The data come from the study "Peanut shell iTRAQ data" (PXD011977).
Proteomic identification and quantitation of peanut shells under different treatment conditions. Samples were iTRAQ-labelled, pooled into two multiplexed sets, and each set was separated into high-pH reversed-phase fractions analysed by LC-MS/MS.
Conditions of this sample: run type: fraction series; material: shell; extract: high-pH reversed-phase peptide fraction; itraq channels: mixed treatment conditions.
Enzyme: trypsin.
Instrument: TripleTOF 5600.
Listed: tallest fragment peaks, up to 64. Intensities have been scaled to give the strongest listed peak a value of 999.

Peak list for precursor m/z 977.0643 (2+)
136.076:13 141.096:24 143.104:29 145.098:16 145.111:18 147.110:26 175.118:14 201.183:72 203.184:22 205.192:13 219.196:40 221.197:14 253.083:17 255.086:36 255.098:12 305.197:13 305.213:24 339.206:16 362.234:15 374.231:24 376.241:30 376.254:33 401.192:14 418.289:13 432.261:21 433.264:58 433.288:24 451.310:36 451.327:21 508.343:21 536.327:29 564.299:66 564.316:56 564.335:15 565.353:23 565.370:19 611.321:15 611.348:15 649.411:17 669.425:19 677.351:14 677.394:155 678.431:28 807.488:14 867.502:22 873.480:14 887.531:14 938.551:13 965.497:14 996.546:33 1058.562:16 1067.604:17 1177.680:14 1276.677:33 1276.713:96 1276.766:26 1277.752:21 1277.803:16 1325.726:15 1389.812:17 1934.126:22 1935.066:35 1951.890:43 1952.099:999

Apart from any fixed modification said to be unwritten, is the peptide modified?
Yes. Mods: an iTRAQ 8-plex tag on the N-terminus and an iTRAQ 8-plex tag on K13.

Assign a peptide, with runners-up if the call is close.
#1 (itraq8)-AGMIPLQMELGGK(itraq8) (prob. 99%)

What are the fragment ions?
451.310: y1, 508.343: y2, 565.353: y3, 807.488: y5, 1276.713: y9, 1389.812: y10, 376.254: b1, 433.264: b2, 564.316: b3, 677.394: b4, 887.531: b6, 536.327: a3, 305.213: whole tag

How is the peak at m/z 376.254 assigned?
Assignment for m/z 376.254: b1, i.e. the first residue (A), charge 1+.